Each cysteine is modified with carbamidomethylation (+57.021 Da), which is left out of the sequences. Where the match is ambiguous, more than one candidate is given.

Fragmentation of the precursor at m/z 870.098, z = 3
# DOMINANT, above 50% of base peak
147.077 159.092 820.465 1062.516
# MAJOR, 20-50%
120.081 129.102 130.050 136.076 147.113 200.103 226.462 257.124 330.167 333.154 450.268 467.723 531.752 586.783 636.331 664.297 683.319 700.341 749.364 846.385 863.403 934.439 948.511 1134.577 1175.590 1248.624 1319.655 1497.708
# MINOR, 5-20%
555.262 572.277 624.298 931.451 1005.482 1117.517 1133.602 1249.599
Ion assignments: 147.113 y1 +K, 450.268 y4 +GFV, 636.331 y6 +AD, 820.465 y8 +AL, 948.511 y9 +Q, 1133.602 y11 +NA, 1248.624 y12 +D, 1319.655 y13 +A, 572.277 b5, 700.341 b6 +Q, 863.403 b7 +Y, 934.439 b8 +A, 1062.516 b9 +Q, 129.102 y1-H2O, 555.262 b5-NH3, 683.319 b6-NH3, 846.385 b7-NH3, 200.103 internal AQ, 257.124 internal QQ, 120.081 imm F, 136.076 imm Y
Peptide: QPAFQQYAQQVADNAQALADGFVK (confidence 0.98)
Mods: none; Intensity explained: 57%; Order not shown by the fragments: Q1-Q5, Q10-V11, N14-A15, A17-L18, A19-D20, G21-V23

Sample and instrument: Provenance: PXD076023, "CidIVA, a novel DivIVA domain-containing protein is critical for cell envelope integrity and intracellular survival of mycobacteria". Experimental condition: organism: Mycobacterium smegmatis; material: cell lysate immunoprecipitate; treatment: anti-FLAG pull-down; time: 12 h growth. Protease for the digest: trypsin. Peptides were fragmented with HCD and the spectra were recorded on orbitrap.